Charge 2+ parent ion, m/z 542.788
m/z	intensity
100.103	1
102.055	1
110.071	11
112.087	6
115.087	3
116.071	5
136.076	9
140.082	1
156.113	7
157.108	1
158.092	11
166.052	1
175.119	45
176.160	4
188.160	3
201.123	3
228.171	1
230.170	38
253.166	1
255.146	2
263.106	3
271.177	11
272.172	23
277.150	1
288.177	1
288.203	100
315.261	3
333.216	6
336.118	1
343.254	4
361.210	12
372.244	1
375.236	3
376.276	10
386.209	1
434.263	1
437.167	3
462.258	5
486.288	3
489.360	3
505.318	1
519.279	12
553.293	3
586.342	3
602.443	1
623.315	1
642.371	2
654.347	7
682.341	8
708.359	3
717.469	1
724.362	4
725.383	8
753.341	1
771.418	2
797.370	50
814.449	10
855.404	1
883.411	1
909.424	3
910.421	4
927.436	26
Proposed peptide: [TMT6plex]-MTGYDLR
Estimated confidence: almost certain, 99%
Formula: C44[13C]4H78N11[15N]O14S
Calculated monoisotopic mass: 1083.5586 Da
Explained intensity: 66%
Taxon: Homo sapiens
Neutral mass: 1083.561 Da
Assignments:
112.087: immonium R-NH3
136.076: immonium Y
157.108: y1-H2O
158.092: y1-NH3
175.119: y1
230.170: tag ion
271.177: y2-NH3
288.203: y2
333.216: a1
336.118: internal GYD
361.210: b1
434.263: a2
437.167: internal TGYD
462.258: b2
519.279: b3
623.315: y5
654.347: a4
682.341: b4
724.362: y6
797.370: b5

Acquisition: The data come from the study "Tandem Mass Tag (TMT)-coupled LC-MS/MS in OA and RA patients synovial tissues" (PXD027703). In terms of species, the sample is from Homo sapiens. Sample conditions: run type: fraction series; material: synovial tissue; mixed groups: rheumatoid arthritis pools and osteoarthritis pools; extract: high pH reversed-phase peptide fraction. Digestion of the proteins employed trypsin. The fragmentation method was HCD, and the measurements were made on Q Exactive.